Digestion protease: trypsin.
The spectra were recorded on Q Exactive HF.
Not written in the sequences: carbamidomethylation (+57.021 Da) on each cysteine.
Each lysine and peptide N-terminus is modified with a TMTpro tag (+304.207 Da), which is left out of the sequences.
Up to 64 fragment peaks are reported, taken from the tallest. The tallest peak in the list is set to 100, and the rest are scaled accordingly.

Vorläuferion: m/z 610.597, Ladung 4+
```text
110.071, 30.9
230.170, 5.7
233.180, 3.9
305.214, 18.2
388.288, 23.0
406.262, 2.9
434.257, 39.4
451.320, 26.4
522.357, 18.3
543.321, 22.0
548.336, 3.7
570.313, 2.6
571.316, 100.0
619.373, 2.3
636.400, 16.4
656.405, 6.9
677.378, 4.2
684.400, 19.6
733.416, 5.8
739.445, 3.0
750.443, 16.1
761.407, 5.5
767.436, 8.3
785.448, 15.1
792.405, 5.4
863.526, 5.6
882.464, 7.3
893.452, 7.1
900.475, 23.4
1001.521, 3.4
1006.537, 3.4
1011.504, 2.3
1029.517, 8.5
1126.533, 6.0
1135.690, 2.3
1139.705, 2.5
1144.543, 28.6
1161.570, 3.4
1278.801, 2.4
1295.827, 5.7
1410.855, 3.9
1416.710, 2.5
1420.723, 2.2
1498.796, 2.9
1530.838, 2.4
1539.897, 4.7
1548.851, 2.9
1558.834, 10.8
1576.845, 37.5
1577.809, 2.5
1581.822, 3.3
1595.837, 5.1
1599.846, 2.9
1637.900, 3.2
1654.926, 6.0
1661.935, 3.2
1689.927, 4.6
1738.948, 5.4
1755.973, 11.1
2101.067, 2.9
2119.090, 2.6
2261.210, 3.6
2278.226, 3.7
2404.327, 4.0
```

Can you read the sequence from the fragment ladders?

Precursor neutral mass is 2438.359 Da (m/z 610.597, charge state 4+).

y series from the C-terminal end, starting value H2O + H+ (19.018):
y1 451.320: +432.302 = K(+304.21)
y2 522.357: +71.037 = A
y3 636.400: +114.043 = N
y4 750.443: +114.043 = N
y5 863.526: +113.083 = L/I
y6 1295.827: +432.301 = K(+304.21)
y7 1410.855: +115.028 = D
y8 1539.897: +129.042 = E
y9 1654.926: +115.029 = D
y10 1755.973: +101.047 = T
From the final y ion to the whole peptide (MH+): 683.39 = an unread stretch

b ladder (N-terminus first), start = proton (1.007):
b1 434.257: +433.250 = E with the terminal +304.21
b2 571.316: +137.059 = H
b3 684.400: +113.084 = L/I
b4 785.448: +101.048 = T
b5 900.475: +115.027 = D
b6 1029.517: +129.042 = E
b7 1144.543: +115.026 = D
b8 1576.845: +432.302 = K(+304.21)
b9 1689.927: +113.082 = L/I

EHLTDEDKLNNAK is the matched peptide, and its calculated mass is 2438.359 Da. Telling L from I takes more than these masses.

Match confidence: confident, 99%
Peak assignments:
- y1, 451.320
- y2, 522.357
- y3, 636.400
- y4, 750.443
- y5, 863.526
- y6, 1295.827
- y7, 1410.855
- y8, 1539.897
- y9, 1654.926
- y10, 1755.973
- b1, 434.257
- b2, 571.316
- b3, 684.400
- b4, 785.448
- b5, 900.475
- b6, 1029.517
- b7, 1144.543
- b8, 1576.845
- b9, 1689.927
- y3-NH3, 619.373
- y4-NH3, 733.416
- y6-NH3, 1278.801
- y9-NH3, 1637.900
- y10-NH3, 1738.948
- b4-H2O, 767.436
- b5-H2O, 882.464
- b6-H2O, 1011.504
- b7-H2O, 1126.533
- b8-H2O, 1558.834
- a1, 406.262
- a2, 543.321
- a3, 656.405
- a6, 1001.521
- a8, 1548.851
- a9, 1661.935
- int. DK, 548.336
- int. EDK, 677.378
- int. DEDK, 792.405
- imm(H), 110.071
- intact tag, 305.214